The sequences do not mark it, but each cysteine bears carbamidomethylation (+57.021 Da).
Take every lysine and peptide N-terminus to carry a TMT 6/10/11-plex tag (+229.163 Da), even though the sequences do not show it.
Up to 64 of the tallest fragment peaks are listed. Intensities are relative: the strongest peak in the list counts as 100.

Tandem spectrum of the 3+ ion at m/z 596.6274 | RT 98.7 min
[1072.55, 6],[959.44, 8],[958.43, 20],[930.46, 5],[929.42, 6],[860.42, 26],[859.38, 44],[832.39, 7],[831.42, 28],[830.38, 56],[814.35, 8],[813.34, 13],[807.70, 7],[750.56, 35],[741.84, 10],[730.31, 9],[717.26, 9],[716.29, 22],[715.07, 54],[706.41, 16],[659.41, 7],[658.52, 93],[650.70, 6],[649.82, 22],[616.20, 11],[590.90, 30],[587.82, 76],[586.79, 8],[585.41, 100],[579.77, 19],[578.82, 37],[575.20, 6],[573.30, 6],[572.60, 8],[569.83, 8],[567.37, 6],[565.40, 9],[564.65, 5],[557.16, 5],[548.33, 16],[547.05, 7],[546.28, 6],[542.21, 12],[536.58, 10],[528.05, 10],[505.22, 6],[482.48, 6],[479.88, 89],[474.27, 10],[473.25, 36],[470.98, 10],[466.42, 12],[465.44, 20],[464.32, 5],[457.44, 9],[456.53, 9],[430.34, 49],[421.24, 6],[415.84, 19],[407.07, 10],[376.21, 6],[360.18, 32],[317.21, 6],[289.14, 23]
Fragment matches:
- 289.14: y2 +NR
- 360.18: y3 +A
- 473.25: y4 +L
- 716.29: y6 +NE
- 830.38: y7 +N
- 415.84: y7^2
- 929.42: y8 +V
- 465.44: y8^2
- 586.79: y10^2 +NE
- 616.20: b4
- 730.31: b5 +N
- 859.38: b6 +E
- 958.43: b7 +V
- 479.88: b7^2
- 1072.55: b8 +N
- 658.52: b10^2 +NE
- 715.07: b11^2 +L
- 750.56: b12^2 +A
- 813.34: y7-17
- 430.34: b2 or b6^2
- 590.90: p-18^3
- 474.27: y4 M+1
- 717.26: y6 M+1
- 814.35: y7-17 M+1
- 860.42: b6 M+1
- 959.44: b7 M+1
Best candidate: AEGENEVNNELANR 99%
Formula: C69[13C]4H119N22[15N]O29
Theoretical neutral mass: 1786.8649 Da
Intensity explained: 58%
Bonds covered: 8 of 13
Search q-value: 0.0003
Protein match: Fam49b protein (Cyrib, B2GUZ9)
Location: 173-186
Cleavage: one end was not made by the enzyme

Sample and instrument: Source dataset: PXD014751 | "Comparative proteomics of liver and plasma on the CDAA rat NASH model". Sample species: Rattus norvegicus. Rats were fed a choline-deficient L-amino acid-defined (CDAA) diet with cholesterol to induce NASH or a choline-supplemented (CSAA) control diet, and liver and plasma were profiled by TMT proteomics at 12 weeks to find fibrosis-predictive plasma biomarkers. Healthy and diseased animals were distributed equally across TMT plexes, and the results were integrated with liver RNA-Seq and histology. Conditions of this sample: strain: Han Wistar (RjHan:WI); time: 12 weeks on diet; diet: CDAA and CSAA animals mixed in one TMT plex. The sample was digested using trypsin. For these measurements the instrument was Orbitrap Fusion Lumos and fragmentation was done by CID. Expect fragment mass errors of up to 0.5 m/z.